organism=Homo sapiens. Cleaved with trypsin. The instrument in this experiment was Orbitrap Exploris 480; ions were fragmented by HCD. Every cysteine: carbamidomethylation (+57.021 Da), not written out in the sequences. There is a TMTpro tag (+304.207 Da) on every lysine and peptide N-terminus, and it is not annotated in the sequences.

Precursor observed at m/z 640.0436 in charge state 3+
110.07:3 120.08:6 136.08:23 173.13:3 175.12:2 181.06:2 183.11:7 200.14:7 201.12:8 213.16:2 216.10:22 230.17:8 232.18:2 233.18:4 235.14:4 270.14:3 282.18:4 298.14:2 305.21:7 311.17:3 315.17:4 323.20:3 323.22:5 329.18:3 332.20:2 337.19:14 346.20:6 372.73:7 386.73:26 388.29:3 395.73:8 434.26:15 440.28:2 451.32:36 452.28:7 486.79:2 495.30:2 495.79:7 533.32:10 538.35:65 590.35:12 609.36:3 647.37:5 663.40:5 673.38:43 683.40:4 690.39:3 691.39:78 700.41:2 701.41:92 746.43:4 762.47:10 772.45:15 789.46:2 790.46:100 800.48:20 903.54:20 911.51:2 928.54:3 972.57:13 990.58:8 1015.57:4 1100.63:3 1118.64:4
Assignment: EVGTVLSQVYSK
Match confidence: 99%
Mods: only the fixed ones
Molecular formula: C74[13C]14H146N16[15N]4O26
Monoisotopic mass: 1917.1068 Da
Matched intensity: 80%
Bonds covered: 11 of 11
Taxon: Homo sapiens
Residues whose order the peaks leave open: none
Fragment annotation:
mz,ion
136.08,Y immonium
173.13,int. TV-CO
183.11,int. TV-H2O
201.12,int. TV
213.16,int. VL
216.10,int. SQ
305.21,cleaved tag
311.17,int. LSQ-H2O
315.17,int. SQV
329.18,int. LSQ
434.26,b1
451.32,y1
533.32,b2
538.35,y2
590.35,b3
663.40,a4
673.38,b4-H2O
683.40,y3-H2O
691.39,b4
701.41,y3
762.47,a5
772.45,b5-H2O
790.46,b5
800.48,y4
903.54,b6
911.51,y5-NH3
928.54,y5
972.57,b7-H2O
990.58,b7
1015.57,y6
1100.63,b8-H2O
1118.64,b8